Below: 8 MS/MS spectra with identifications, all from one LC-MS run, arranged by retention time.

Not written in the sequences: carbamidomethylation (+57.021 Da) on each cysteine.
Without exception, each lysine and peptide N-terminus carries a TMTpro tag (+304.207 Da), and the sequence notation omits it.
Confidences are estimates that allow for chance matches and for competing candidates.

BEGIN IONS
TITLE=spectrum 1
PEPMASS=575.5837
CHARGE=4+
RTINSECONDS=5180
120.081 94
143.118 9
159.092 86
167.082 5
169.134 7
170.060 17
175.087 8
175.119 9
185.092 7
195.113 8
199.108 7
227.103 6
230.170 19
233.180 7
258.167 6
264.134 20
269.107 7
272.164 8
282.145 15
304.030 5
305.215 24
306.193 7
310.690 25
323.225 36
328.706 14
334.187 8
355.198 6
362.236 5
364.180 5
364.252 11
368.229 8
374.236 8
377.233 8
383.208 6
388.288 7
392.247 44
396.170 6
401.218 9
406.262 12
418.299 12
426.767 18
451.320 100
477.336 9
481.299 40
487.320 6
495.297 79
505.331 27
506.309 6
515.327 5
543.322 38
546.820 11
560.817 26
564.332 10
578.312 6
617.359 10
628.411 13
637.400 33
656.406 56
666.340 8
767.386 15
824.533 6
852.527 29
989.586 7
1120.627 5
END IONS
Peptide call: THLPVHMLPPSFWK via the M+1 peak (confidence 99%)
Intensity explained: 67%
Cleavages seen: 10 of 13
Peak annotations: 120.081: Imm-F, 159.092: Imm-W, 167.082: int. PS-H2O, 185.092: int. PS, 195.113: int. PP, 264.134: int. PPS-H2O, 269.107: int. HM, 272.164: b2(2+), 282.145: int. PPS, 305.215: tag ion, 310.690: y2-NH3(2+), 328.706: b3(2+), 334.187: int. PVH, 368.229: b4-H2O(2+), 377.233: b4(2+), 406.262: b1, 426.767: b5(2+), 451.320: y1, 495.297: b6(2+), 515.327: a2, 543.322: b2, 560.817: b7(2+), 578.312: int. PVHML, 617.359: b8(2+), 628.411: a3, 637.400: y2, 656.406: b3, 824.533: a5, 852.527: b5, 989.586: b6, 1120.627: b7

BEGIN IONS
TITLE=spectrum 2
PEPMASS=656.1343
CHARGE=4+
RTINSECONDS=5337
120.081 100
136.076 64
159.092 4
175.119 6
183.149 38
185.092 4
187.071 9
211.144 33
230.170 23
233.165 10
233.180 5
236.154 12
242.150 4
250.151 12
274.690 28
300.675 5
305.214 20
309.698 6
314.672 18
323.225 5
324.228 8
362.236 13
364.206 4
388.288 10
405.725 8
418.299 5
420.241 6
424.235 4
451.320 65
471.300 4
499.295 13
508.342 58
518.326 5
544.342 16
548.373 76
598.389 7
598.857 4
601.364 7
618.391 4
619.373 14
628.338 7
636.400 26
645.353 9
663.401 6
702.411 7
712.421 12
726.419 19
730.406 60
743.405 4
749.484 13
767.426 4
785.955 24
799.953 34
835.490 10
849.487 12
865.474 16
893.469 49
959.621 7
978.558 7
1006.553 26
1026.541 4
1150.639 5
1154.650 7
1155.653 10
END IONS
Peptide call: GHEVTVLRPSAFVFLDPK via the M+1 peak (confidence 99%)
Intensity explained: 40%
Cleavages seen: 11 of 17
Peak annotations: 120.081: Imm-F, 250.151: b2(2+), 274.690: y2(2+), 305.214: tag ion, 314.672: b3(2+), 362.236: b1, 364.206: b4(2+), 405.725: b5-H2O(2+), 451.320: y1, 471.300: a2, 499.295: b2, 548.373: y2, 598.857: b8(2+), 628.338: b3, 663.401: y3, 726.419: b11(2+), 799.953: b12(2+), 849.487: b13(2+)

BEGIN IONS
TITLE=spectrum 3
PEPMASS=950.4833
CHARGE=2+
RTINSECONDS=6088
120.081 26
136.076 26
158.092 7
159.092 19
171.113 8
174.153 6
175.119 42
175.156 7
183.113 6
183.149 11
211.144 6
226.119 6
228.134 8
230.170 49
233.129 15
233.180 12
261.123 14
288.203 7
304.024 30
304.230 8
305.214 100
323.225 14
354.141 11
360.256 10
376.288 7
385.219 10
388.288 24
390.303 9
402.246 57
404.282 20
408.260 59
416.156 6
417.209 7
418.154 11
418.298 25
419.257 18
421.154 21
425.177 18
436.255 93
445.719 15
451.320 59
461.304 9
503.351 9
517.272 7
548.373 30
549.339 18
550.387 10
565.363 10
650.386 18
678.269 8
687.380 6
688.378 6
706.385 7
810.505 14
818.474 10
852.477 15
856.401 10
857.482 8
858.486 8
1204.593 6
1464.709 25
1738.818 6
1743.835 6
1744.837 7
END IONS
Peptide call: MPYCWAVAVDNLR via the M+1 peak (confidence 99%)
Intensity explained: 44%
Cleavages seen: 8 of 12
Peak annotations: 136.076: Imm-Y, 158.092: y1-NH3, 159.092: Imm-W, 175.119: y1, 288.203: y2, 305.214: tag ion, 385.219: y3-NH3, 402.246: y3, 408.260: a1, 418.154: int. CWA, 421.154: int. PYC, 436.255: b1, 517.272: y4, 678.269: int. PYCWA, 687.380: y6, 688.378: y6 isotope, 856.401: b4, 857.482: y8, 858.486: y8 isotope

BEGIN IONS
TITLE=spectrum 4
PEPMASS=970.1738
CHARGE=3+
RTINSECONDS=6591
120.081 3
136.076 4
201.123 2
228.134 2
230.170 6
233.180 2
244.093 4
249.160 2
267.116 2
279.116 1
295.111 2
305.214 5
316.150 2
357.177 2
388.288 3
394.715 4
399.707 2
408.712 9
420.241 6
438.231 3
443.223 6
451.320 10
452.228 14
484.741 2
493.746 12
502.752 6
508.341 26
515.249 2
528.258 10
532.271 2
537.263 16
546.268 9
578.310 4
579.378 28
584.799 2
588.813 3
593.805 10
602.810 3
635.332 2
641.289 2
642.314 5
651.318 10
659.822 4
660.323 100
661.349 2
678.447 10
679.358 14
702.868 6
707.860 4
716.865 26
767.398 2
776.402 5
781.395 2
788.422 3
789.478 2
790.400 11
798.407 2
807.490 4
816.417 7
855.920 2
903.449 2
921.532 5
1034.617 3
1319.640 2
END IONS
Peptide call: DGTTHSTSLDLFMYLNEVAGK via the M+1 peak (confidence 99%)
Intensity explained: 86%
Cleavages seen: 19 of 20
Peak annotations: 120.081: Imm-F, 136.076: Imm-Y, 201.123: int. SL, 228.134: int. LN, 244.093: int. NE, 267.116: int. MY-CO, 279.116: int. FM, 295.111: int. MY, 305.214: tag ion, 316.150: int. SLD, 357.177: int. LNE, 399.707: b5-H2O(2+), 408.712: b5(2+), 420.241: b1, 443.223: b6-H2O(2+), 451.320: y1, 452.228: b6(2+), 493.746: b7-H2O(2+), 502.752: b7(2+), 508.341: y2, 537.263: b8-H2O(2+), 546.268: b8(2+), 578.310: b3, 579.378: y3, 593.805: b9-H2O(2+), 602.810: b9(2+), 651.318: b10-H2O(2+), 660.323: b10(2+), 661.349: b4-H2O, 678.447: y4, 679.358: b4, 707.860: b11-H2O(2+), 716.865: b11(2+), 781.395: b12-H2O(2+), 788.422: a5, 789.478: y5-H2O, 790.400: b12(2+), 798.407: b5-H2O, 807.490: y5, 816.417: b5, 855.920: b13(2+), 903.449: b6, 921.532: y6, 1034.617: y7, 1319.640: b10

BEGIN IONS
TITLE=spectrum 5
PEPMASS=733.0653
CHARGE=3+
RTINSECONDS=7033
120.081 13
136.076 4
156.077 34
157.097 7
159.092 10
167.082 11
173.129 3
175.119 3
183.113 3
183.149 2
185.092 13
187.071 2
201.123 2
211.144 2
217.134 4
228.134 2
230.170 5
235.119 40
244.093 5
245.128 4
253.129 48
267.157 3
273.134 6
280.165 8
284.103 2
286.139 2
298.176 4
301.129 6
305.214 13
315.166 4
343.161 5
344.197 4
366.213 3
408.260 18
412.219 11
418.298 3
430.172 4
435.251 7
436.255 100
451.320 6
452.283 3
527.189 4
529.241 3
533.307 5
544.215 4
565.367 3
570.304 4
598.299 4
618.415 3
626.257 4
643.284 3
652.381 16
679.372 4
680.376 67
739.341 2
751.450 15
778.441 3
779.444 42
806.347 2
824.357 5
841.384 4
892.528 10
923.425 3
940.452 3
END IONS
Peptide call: MPFVIPSINWGGEVIPH (confidence 99%)
Precursor mass error: +0.7 ppm
Intensity explained: 86%
Cleavages seen: 8 of 16
Peak annotations: 120.081: Imm-F, 156.077: y1, 157.097: int. PS-CO, 159.092: Imm-W, 167.082: int. PS-H2O, 173.129: int. SI-CO, 183.113: int. SI-H2O, 183.149: int. IP-CO, 185.092: int. PS, 187.071: int. GE, 201.123: int. SI, 211.144: int. IP, 217.134: int. PF-CO, 228.134: int. IN, 235.119: y2-H2O, 244.093: int. GGE, 245.128: int. PF, 253.129: y2, 273.134: int. NW-CO, 280.165: int. IPS-H2O, 286.139: int. GEV, 298.176: int. IPS, 301.129: int. NW, 305.214: tag ion, 315.166: int. SIN, 343.161: int. GGEV, 344.197: int. PFV, 366.213: y3, 408.260: a1, 412.219: int. PSIN, 430.172: int. WGGE, 436.255: b1, 533.307: b2, 598.299: int. PSINW, 652.381: a3, 680.376: b3, 751.450: a4, 779.444: b4, 892.528: b5

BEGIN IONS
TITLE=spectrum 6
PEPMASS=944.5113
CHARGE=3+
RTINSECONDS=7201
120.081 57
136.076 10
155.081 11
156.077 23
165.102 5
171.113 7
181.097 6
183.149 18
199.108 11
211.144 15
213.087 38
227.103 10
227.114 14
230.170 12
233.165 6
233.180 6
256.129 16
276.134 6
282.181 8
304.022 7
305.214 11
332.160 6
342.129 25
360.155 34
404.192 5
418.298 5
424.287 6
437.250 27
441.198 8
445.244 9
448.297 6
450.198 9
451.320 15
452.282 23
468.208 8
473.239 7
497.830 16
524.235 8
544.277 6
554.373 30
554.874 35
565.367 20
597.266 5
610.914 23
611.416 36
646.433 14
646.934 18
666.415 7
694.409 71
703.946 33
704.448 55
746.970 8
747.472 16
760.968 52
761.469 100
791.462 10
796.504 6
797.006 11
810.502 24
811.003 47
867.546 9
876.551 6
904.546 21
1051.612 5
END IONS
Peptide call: FLEPIFQPTPEDVTISYLPLAH (confidence 90%)
Precursor mass error: +0.1 ppm
Intensity explained: 30%
Cleavages seen: 9 of 21
Peak annotations: 120.081: Imm-F, 136.076: Imm-Y, 156.077: y1, 227.114: y2, 282.181: int. PLA, 305.214: tag ion, 342.129: int. PED, 424.287: a1, 437.250: y4, 441.198: int. PEDV, 452.282: b1, 565.367: b2, 666.415: a3, 694.409: b3, 791.462: b4, 876.551: a5, 904.546: b5, 1051.612: b6

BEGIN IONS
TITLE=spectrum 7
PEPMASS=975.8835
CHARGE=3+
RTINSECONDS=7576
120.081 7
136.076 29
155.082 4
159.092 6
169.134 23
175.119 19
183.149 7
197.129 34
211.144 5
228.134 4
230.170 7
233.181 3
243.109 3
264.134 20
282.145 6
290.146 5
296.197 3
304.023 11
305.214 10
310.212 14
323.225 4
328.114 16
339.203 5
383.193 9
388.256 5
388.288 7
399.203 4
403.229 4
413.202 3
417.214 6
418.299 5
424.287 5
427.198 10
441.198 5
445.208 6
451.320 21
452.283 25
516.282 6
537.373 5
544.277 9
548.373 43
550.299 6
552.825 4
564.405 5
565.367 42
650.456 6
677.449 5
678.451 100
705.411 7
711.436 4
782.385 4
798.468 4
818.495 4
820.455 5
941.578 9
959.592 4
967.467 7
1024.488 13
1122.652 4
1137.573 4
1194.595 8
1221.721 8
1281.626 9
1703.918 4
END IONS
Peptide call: FILPPSYVPVILSGLGGQMTFIDR via the M+1 peak (confidence 99%)
Intensity explained: 68%
Cleavages seen: 16 of 23
Peak annotations: 120.081: Imm-F, 136.076: Imm-Y, 169.134: int. VP-CO, 175.119: y1, 183.149: int. LP-CO, 197.129: int. VP, 211.144: int. LP, 228.134: int. GLG, 243.109: int. GGQ, 264.134: int. PPS-H2O, 282.145: int. PPS, 290.146: y2, 296.197: int. VPV, 305.214: tag ion, 310.212: int. PVI, 403.229: y3, 424.287: a1, 445.208: int. PPSY, 452.283: b1, 537.373: a2, 544.277: int. PPSYV, 550.299: y4, 565.367: b2, 650.456: a3, 678.451: b3, 782.385: y6, 941.578: b6-H2O, 959.592: b6, 967.467: y8, 1024.488: y9, 1122.652: b7, 1137.573: y10, 1194.595: y11, 1221.721: b8, 1281.626: y12, 1703.918: y16

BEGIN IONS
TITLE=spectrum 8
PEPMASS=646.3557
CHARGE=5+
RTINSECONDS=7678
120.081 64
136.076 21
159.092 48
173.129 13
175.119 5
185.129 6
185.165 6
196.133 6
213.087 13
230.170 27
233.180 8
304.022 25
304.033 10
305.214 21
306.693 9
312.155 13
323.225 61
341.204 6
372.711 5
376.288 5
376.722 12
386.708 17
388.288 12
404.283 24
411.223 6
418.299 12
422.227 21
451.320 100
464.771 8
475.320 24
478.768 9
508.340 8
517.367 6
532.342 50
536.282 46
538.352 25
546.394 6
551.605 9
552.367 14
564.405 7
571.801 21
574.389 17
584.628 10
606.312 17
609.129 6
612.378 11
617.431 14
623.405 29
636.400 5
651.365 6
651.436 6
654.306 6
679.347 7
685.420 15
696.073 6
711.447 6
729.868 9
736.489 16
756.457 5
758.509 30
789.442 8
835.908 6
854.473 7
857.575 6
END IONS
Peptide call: GIHCAIDASQTPDVVFASILAAFSK via the M+1 peak (confidence 99%)
Intensity explained: 42%
Cleavages seen: 14 of 24
Peak annotations: 120.081: Imm-F, 305.214: tag ion, 306.693: b3(2+), 312.155: int. PDV, 386.708: b4(2+), 411.223: int. PDVV, 422.227: b5(2+), 451.320: y1, 475.320: b2, 478.768: b6(2+), 536.282: b7(2+), 538.352: y2, 571.801: b8(2+), 606.312: b9-H2O(2+), 612.378: b3, 679.347: b10(2+), 685.420: y3, 729.868: b11(2+), 756.457: y4, 835.908: b13(2+)

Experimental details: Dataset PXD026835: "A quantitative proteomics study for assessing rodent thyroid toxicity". Organism of origin: Rattus norvegicus. For digestion, trypsin was used. Instrument: Q Exactive HF; fragmentation: HCD.